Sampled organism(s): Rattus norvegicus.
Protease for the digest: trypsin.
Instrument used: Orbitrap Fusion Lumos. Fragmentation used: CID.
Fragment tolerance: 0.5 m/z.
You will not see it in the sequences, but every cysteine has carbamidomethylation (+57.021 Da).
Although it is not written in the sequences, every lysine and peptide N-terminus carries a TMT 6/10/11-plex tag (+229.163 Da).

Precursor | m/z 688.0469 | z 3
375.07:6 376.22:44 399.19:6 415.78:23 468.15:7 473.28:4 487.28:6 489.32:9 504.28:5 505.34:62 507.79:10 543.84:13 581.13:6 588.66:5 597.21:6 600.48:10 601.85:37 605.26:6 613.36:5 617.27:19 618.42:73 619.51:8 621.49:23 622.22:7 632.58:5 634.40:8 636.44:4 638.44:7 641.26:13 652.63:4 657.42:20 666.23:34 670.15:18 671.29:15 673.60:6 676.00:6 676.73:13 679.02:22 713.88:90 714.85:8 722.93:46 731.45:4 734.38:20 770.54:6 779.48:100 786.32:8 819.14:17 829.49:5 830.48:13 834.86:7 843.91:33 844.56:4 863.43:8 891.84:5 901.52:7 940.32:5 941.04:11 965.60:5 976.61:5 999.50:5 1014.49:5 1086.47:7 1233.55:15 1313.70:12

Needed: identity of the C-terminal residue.
K, that is, lysine.

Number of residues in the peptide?
14 residues in total.

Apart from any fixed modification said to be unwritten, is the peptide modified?
Negative.

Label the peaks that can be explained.
376.22 is y1+, 505.34 is y2+, 618.42 is y3+, 731.45 is y4+, 786.32 is b5+, 901.52 is b6+, 1014.49 is b7+, 507.79 is b7++, 666.23 is b10++, 722.93 is b11++, 779.48 is b12++, 843.91 is b13++, 487.28 is y2-H2O+, 600.48 is y3-H2O+, 1313.70 is b10-H2O+, 657.42 is b10-H2O++, 713.88 is b11-H2O++, 770.54 is b12-H2O++, 619.51 is y3+ isotope

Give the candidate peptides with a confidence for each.
LNSELDLDDSILEK
Assignment confidence: firm

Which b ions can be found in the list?
b5, b6, b7, b10, b11, b12 and b13.